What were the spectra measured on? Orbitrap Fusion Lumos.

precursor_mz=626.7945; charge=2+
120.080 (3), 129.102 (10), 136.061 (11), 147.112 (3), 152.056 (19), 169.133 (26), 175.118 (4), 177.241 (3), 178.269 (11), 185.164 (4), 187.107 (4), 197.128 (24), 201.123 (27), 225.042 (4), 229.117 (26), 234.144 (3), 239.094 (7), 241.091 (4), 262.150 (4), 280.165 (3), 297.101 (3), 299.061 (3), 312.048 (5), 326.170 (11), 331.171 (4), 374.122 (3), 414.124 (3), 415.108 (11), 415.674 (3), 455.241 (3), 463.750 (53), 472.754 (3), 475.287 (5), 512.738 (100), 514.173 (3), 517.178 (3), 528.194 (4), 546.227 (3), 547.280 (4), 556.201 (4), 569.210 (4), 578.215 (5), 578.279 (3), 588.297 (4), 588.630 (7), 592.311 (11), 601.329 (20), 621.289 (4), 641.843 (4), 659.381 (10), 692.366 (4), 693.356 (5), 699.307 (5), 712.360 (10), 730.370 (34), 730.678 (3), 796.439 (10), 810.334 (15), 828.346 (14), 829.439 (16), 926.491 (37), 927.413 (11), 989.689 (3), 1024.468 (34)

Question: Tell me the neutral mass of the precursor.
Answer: Result 1251.574 Da; calc: (m/z − 1.00728) × 2.

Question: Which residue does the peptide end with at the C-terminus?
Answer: Residue: lysine (K).

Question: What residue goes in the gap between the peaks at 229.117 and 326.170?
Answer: They sit 97.053 apart, and that matches proline (P) (residue mass 97.053).

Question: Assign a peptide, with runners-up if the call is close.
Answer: VEPVEGS(+79.97)LQSK, 95%

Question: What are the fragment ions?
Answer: 147.112: y1; 234.144: y2; 475.287: y4; 699.307: y6; 828.346: y7; 927.413: y8; 1024.468: y9; 512.738: y9++; 229.117: b2; 326.170: b3; 129.102: y1-H2O; 601.329: y6-H3PO4; 730.370: y7-H3PO4; 810.334: y7-H2O; 829.439: y8-H3PO4; 926.491: y9-H3PO4; 463.750: y9-H3PO4++; 201.123: a2; 169.133: int. PV-CO; 197.128: int. PV

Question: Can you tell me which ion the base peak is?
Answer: At m/z 512.738 the ion is y9++, which denotes the last 9 residues (PVEGSLQSK), charge 2+.

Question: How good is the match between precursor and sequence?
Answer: From the calculated m/z, 626.7947, an error of -0.3 ppm follows.

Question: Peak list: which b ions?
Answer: b2 and b3.